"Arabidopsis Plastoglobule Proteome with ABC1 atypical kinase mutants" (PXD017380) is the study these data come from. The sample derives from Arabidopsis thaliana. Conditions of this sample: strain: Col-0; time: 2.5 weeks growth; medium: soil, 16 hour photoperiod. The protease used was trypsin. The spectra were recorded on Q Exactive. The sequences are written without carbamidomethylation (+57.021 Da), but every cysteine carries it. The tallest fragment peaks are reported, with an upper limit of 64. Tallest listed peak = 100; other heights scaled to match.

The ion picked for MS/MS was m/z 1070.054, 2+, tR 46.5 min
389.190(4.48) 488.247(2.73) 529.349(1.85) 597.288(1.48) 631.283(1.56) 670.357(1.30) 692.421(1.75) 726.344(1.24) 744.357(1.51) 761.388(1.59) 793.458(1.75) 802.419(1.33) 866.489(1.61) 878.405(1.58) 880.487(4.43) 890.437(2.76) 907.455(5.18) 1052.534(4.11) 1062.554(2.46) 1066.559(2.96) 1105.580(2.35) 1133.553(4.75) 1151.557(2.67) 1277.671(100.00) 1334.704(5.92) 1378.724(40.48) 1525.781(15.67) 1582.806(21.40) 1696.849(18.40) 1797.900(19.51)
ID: DLITNGFTPNWSTYAALVR
Probability: 0.99
Modified residues: none; Calculated monoisotopic mass: 2138.0797 Da; Cleavages seen: 11 of 18; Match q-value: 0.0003; Measured neutral mass: 2138.093 Da; Residues whose order the peaks leave open: D1-I3, P9-N10, A15-R19
Fragment matches:
| m/z | ion |
|---|---|
| 529.349 | y5 |
| 597.288 | b6-NH3 |
| 692.421 | y6 |
| 744.357 | b7-NH3 |
| 761.388 | b7 |
| 793.458 | y7 |
| 880.487 | y8 |
| 890.437 | y16-H2O^2+ |
| 1066.559 | y9 |
| 1277.671 | y11 |
| 1378.724 | y12 |
| 1525.781 | y13 |
| 1582.806 | y14 |
| 1696.849 | y15 |
| 1797.900 | y16 |